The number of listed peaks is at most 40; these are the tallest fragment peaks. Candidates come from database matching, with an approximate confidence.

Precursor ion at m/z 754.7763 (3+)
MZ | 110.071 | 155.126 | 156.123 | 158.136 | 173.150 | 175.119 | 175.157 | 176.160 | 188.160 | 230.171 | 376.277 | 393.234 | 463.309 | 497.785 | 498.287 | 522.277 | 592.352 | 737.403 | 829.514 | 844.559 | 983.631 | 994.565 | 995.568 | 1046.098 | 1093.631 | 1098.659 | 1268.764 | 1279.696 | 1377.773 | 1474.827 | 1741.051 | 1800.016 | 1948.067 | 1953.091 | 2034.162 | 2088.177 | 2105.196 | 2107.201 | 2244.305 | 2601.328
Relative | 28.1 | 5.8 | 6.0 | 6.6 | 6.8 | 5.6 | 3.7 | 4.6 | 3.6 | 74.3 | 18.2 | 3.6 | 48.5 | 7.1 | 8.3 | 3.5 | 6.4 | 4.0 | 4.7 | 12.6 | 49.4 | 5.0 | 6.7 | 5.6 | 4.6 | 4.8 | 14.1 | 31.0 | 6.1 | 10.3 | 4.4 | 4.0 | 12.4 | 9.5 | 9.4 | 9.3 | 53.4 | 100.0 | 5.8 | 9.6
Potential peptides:
- (+229.16)-YEK(+229.16)DVADYK(+229.16)SK(+229.16) (firm, 99%)
Mods: a TMT 6/10/11-plex tag on the N-terminus, a TMT 6/10/11-plex tag on K3, a TMT 6/10/11-plex tag on K9 and a TMT 6/10/11-plex tag on K11
Chemical formula: C92[13C]16H172N18[15N]4O29
Monoisotopic mass: 2261.3079 Da
Intensity explained: 45%
Bond coverage: 8 of 10
Organism: Homo sapiens
Precursor neutral mass: 2261.307 Da
Ion assignments:
ion	m/z
cleaved tag	230.171
y1	376.277
b1	393.234
y2	463.309
b4++	497.785
b4++ iso1	498.287
b2	522.277
y4	983.631
b4	994.565
b5	1093.631
y5	1098.659
y7	1268.764
b7	1279.696
y9	1741.051
b9	1800.016

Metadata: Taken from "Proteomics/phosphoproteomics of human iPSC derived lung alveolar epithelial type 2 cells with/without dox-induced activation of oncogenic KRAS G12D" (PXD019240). The biological source of the sample is Homo sapiens. Sample conditions: strain: iPSC line with NKX2-1 GFP and SFTPC tdTomato reporters; material: iPSC-derived alveolar epithelial type 2 cells; genotype: doxycycline-inducible KRAS G12D in AAVS1; extract: whole proteome; tmt mix: doxycycline vs vehicle. The protein sample was treated with trypsin for digestion. Measurements were performed with Q Exactive HF-X as the instrument. Peaks come from MaxQuant's processed lists, in which most multiply charged fragments are given as 1+.